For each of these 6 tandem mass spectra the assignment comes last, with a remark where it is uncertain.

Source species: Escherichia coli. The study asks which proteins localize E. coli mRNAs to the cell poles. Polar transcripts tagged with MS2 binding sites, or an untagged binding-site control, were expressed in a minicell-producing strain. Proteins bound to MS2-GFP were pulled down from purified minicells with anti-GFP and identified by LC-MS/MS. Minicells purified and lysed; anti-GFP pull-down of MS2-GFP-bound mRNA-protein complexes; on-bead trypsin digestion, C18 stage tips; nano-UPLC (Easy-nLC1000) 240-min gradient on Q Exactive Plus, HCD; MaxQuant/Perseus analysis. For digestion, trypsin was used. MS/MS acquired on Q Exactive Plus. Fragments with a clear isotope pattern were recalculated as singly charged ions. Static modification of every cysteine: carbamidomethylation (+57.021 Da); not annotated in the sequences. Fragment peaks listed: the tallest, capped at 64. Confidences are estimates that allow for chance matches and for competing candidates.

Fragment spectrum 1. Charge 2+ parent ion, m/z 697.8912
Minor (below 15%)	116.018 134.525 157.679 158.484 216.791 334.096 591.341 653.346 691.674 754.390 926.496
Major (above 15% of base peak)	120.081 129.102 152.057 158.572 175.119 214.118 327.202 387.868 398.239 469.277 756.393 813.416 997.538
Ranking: no peptide assigned

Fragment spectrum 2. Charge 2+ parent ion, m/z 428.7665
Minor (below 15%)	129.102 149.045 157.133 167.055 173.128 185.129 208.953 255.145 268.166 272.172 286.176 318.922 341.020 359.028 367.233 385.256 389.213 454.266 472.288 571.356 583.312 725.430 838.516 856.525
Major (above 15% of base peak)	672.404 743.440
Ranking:
1) LASVLTPR - uncertain
2) LASLVTPR - outside chance
3) LASVITPR - outside chance
Labelled peaks (first sequence): y7 at 743.440, y6 at 672.404, y7-H2O at 725.430, b2 at 185.129, a2 at 157.133, prec at 856.525, y2-NH3 at 255.145, y2 at 272.172

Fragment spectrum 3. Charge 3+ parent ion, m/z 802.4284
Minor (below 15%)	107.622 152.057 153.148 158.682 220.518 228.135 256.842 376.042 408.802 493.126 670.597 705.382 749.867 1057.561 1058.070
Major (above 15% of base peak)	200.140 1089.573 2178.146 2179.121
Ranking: no peptide assigned

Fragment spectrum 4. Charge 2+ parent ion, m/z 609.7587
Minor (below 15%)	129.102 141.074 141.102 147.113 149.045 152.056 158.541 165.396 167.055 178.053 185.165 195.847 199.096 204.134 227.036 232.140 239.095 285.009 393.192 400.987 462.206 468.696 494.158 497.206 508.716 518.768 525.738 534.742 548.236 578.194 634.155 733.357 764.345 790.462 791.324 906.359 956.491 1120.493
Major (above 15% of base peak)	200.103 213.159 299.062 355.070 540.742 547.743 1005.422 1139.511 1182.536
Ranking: unassigned

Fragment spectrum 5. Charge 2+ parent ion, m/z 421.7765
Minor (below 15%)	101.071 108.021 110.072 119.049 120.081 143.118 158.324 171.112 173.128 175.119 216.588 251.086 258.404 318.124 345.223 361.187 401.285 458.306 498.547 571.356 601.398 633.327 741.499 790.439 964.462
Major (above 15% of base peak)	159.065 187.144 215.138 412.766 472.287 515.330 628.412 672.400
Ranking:
1) LTAVGLIR - outside chance
Labelled peaks: y6 at 628.412, a2 at 187.144, b2 at 215.138, prec-H2O++ at 412.766, int(AV-CO) at 143.118, y1 at 175.119, y3 at 401.285, int(AV) at 171.112, y4 at 458.306

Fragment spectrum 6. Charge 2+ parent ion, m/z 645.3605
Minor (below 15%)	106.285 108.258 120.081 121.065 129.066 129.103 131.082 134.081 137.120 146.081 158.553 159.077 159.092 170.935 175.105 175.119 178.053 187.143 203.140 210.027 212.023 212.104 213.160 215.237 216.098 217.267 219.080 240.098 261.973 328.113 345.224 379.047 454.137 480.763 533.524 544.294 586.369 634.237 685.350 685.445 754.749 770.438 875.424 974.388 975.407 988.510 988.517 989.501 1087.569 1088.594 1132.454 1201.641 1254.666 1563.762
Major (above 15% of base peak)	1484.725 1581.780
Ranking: unassigned